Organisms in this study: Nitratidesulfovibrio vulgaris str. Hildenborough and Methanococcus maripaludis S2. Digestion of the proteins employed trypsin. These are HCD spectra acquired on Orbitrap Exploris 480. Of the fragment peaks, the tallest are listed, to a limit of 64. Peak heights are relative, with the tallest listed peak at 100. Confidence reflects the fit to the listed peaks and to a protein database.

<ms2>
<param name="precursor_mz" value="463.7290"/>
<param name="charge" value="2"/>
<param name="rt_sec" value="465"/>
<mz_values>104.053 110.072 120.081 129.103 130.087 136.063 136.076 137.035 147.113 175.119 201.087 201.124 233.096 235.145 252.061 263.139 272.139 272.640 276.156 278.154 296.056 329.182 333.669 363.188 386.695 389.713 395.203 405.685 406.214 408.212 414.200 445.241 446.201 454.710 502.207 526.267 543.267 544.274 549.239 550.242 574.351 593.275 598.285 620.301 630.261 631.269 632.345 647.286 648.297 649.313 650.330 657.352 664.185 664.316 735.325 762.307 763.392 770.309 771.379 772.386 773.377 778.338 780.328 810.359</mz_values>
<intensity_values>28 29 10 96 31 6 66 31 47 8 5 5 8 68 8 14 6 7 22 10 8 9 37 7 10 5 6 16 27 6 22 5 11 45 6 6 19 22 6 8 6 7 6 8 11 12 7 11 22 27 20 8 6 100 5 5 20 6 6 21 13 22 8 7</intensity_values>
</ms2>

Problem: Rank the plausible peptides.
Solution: YVAETSEK - confident

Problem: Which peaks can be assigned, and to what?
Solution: 129.103 y1-H2O, 130.087 y1-NH3, 136.076 Y immonium, 147.113 y1, 235.145 a2, 263.139 b2, 276.156 y2, 363.188 y3, 593.275 y5, 647.286 y6-NH3, 664.316 y6, 763.392 y7

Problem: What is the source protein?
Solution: Polyamine aminopropyltransferase (speE, Q6LWX0, Methanococcus maripaludis), residues 143 to 150.

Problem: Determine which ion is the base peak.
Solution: m/z 664.316 is y6: the last 6 residues (AETSEK), charge 1+.